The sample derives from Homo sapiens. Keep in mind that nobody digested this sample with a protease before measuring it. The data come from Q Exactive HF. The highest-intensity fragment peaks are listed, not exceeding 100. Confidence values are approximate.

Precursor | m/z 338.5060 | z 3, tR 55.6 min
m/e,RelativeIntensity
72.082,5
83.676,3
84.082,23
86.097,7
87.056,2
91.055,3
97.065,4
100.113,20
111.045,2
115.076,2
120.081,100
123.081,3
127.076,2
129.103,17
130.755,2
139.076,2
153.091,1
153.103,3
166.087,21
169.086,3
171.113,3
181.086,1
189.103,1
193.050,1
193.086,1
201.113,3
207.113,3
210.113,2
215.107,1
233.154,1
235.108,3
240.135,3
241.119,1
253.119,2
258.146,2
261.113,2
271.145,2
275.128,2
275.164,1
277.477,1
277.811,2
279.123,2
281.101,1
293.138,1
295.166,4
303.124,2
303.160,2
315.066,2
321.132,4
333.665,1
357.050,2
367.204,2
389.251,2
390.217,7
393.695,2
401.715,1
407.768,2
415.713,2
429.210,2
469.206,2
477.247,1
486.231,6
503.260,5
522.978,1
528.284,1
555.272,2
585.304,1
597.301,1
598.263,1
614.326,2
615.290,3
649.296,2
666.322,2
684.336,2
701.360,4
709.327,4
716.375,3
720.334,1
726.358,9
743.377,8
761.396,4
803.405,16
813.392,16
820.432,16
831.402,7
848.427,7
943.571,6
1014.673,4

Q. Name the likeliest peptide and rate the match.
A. KENGGKFSF [confident, 99%]

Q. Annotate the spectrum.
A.
  84.082 imm(K-NH3)
  87.056 imm(N)
  120.081 imm(F)
  166.087 y(1)
  215.107 b(4) 2+
  235.108 y(2)-H2O
  240.135 b(2)-H2O
  241.119 b(2)-NH3
  253.119 y(2)
  258.146 b(2)
  390.217 internal-GGKF
  415.713 b(8)-H2O 2+
  429.210 b(4)
  469.206 b(5)-NH3
  486.231 b(5)
  528.284 y(4)
  585.304 y(5)
  597.301 b(6)-NH3
  614.326 b(6)
  761.396 b(7)
  820.432 a(8)
  831.402 b(8)-NH3
  848.427 b(8)

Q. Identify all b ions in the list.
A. b2, b4, b5, b6, b7 and b8.